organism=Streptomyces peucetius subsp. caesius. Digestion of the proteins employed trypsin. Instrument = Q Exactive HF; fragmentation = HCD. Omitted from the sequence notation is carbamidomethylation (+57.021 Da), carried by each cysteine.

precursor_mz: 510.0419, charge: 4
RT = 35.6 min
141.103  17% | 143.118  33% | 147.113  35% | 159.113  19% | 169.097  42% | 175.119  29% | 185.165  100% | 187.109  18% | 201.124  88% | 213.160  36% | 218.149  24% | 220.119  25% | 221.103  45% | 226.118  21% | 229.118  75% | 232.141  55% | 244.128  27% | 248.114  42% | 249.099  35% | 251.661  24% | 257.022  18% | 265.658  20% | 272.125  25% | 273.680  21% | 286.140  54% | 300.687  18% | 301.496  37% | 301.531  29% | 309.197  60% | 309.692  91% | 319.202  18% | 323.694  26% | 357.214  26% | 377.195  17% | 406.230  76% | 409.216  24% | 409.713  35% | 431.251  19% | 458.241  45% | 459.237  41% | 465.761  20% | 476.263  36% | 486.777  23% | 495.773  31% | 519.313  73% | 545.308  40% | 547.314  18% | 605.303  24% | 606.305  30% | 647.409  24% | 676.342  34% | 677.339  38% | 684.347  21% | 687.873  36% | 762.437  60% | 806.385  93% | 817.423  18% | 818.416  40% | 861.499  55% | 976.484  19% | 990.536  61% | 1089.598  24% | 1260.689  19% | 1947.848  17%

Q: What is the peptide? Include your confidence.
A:
* QHKVAVGDIVEVDKISTAK	99%

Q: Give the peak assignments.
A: 147.113: y1, 185.165: internal IV-CO, 201.124: y2-NH3, 213.160: internal IV, 218.149: y2, 229.118: internal DI, 244.128: internal DK, 248.114: b2-H2O, 249.099: b2-NH3, 272.125: internal VGD, 286.140: internal GDI, 319.202: y3, 357.214: internal DKI, 377.195: b3-NH3, 406.230: y4, 409.216: b8-H2O++, 409.713: b8-NH3++, 431.251: y8++, 465.761: b9-H2O++, 476.263: b4-NH3, 486.777: y9-H2O++, 495.773: y9++, 519.313: y5, 545.308: y10++, 647.409: y6, 687.873: y13++, 762.437: y7, 817.423: b8-H2O, 818.416: b8-NH3, 861.499: y8, 990.536: y9, 1089.598: y10

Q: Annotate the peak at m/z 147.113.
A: It is y1 at m/z 147.113: the last residue (K), charge 1+.

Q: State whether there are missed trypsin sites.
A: Missed sites: 2, after K3 and K14.